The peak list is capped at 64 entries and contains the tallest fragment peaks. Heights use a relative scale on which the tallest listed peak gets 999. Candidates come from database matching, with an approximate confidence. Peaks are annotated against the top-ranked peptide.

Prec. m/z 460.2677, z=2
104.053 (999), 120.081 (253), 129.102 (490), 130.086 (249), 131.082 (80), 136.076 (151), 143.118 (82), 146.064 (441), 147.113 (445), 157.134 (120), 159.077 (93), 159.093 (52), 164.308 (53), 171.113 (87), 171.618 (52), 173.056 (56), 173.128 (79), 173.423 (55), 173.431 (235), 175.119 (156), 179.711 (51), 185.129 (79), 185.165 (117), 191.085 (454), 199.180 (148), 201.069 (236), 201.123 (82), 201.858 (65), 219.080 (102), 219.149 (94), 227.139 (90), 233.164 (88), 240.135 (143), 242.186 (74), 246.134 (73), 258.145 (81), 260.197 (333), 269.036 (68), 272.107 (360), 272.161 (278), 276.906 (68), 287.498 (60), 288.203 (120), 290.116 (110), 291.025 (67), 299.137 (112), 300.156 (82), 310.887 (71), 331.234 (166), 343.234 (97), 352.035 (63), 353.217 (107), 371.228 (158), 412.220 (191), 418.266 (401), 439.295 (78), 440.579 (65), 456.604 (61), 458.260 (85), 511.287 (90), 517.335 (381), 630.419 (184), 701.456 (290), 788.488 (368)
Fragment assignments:
- y(1)+, 147.113
- y(2)+, 260.197
- y(3)+, 331.234
- y(4)+, 418.266
- y(5)+, 517.335
- y(6)+, 630.419
- y(7)+, 701.456
- y(8)+, 788.488
- b(2)+, 219.080
- b(3)+, 290.116
- y(1)-H2O+, 129.102
- y(1)-NH3+, 130.086
- y(2)-H2O+, 242.186
- y(4)-NH3++, 201.123
- b(2)-H2O+, 201.069
- b(3)-H2O+, 272.107
- a(2)+, 191.085
- internal SA-CO, 131.082
- internal AL-CO, 157.134
- internal SA, 159.077
- internal AL, 185.129
- internal VSA-H2O, 240.135
- internal VSA, 258.145
- internal SAL, 272.161
- internal SALV, 371.228
- M immonium, 104.053
Peptide call: MSALVSALK - 0.99
PTMs: none
Molecular formula: C40H74N10O12S
Precursor mass error: +0.0 ppm
Protein: Alpha-L-arabinofuranosidase B arabinose-binding domain-containing protein (BVRB_5g126500, A0A0J8B891)
Measured neutral mass: 918.521 Da
Order not fixed by the main ion series: none

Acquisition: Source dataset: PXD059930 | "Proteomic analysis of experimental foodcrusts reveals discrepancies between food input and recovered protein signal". Foodcrust extracted in 6 M GuHCl, reduced/alkylated (TCEP/CAA), SP3 bead clean-up, trypsin digestion, C18 ZipTip desalting; nanoLC C18 on Orbitrap Fusion, positive mode DDA top12, HCD. Peptides were produced with trypsin as the protease. Acquisition details: instrument Orbitrap Fusion, fragmentation HCD.